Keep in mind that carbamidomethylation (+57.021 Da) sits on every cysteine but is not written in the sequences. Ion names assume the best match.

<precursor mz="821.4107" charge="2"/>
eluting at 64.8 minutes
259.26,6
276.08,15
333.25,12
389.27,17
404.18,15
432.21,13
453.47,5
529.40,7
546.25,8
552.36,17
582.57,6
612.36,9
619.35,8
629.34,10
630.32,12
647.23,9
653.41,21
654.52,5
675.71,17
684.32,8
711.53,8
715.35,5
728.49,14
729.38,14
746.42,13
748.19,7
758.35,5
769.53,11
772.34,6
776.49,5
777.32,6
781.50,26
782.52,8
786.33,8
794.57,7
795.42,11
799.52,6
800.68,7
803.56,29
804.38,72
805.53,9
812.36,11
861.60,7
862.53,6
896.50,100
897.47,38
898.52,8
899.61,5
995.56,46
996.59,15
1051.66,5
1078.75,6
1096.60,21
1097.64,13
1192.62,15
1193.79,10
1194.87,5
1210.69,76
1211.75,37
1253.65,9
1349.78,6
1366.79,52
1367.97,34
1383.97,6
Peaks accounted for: y3+ (389.27) | y4+ (552.36) | y5+ (653.41) | y6+ (781.50) | y7+ (896.50) | y8+ (995.56) | y9+ (1096.60) | y10+ (1210.69) | y12+ (1366.79) | y13++ (748.19) | b2+ (276.08) | b3+ (333.25) | b4+ (432.21) | b5+ (546.25) | b6+ (647.23) | b7+ (746.42) | b8+ (861.60) | b11+ (1253.65) | y9-H2O+ (1078.75) | y10-H2O+ (1192.62) | y12-NH3+ (1349.78) | b2-NH3+ (259.26) | b5-NH3+ (529.40) | b6-H2O+ (629.34) | b6-NH3+ (630.32) | b7-H2O+ (728.49) | b7-NH3+ (729.38) | a4+ (404.18) | a6+ (619.35) | parent-H2O++ (812.36) | y5+ isotope (654.52) | y6+ isotope (782.52) | y7+ isotope (897.47) | y8+ isotope (996.59) | y9+ isotope (1097.64) | y10-H2O+ isotope (1193.79) | y10+ isotope (1211.75) | y12+ isotope (1367.97)
Sequence: FQGVNTVDQTYTLR
P(correct): 0.99
Chemical formula: C72H112N20O24
Calculated monoisotopic mass: 1640.8158 Da
Explained intensity: 73%
Protein match: TonB-dependent transporter Oar (oar, P38370)
Residues: 985-998
Protein's organism: Myxococcus xanthus
Measured neutral mass: 1640.807 Da
Order not shown by the fragments: T12-R14

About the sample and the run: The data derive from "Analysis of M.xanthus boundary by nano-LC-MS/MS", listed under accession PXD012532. Derived from Myxococcus xanthus DK 1622. Sample details: strain: DK1622; material: colony cells from interaction zone; medium: CTT agar (1.5%); pairing: wild type with wild type (non-boundary); genotype: wild type. Enzyme used for proteolysis: trypsin. Spectra were recorded on LTQ Orbitrap Velos using CID fragmentation. MS2 resolution: low (0.5 m/z tolerance).